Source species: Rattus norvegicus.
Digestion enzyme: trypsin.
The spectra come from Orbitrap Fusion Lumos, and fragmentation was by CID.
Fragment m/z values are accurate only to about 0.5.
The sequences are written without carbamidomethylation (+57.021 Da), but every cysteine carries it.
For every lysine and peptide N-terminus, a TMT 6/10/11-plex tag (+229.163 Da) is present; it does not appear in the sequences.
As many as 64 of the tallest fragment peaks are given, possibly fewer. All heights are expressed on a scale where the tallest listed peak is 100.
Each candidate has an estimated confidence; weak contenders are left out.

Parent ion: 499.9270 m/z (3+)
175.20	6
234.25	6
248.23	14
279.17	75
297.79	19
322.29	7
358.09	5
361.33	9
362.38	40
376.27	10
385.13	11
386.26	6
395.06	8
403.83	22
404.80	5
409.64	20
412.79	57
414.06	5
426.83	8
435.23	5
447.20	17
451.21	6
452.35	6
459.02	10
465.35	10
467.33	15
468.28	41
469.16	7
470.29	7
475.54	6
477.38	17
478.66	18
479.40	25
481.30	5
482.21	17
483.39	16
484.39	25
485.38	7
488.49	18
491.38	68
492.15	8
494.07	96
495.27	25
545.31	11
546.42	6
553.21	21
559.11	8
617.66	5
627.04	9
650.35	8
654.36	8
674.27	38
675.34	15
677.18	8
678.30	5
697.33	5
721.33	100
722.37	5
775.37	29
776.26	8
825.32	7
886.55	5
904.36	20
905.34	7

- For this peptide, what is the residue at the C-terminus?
  Arginine (R).

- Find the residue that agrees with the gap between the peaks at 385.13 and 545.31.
  The gap comes to 160.18. The residue that fits is cysteine (C) with carbamidomethylation, residue mass 160.03.

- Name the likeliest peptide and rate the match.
  QHVETECPLR
How sure: almost certain

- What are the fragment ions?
  y1 (175.20) | b2 2+ (248.23) | b3 2+ (297.79) | b1 (358.09) | b4 2+ (362.38) | y3 (385.13) | b5-H2O 2+ (403.83) | b5 2+ (412.79) | a2 (467.33) | b6-H2O 2+ (468.28) | b6 2+ (477.38) | precursor-H2O 3+ (494.07) | y4 (545.31) | y5 (674.27) | y5 isotope (675.34) | y6 (775.37) | y6 isotope (776.26) | y7 (904.36) | y7 isotope (905.34)

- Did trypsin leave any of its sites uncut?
  No.

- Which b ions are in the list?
  b1, b2, b3, b4, b5 and b6.

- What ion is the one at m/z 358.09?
  The ion b1 gives the peak at m/z 358.09; it corresponds to the first residue (Q), charge 1+.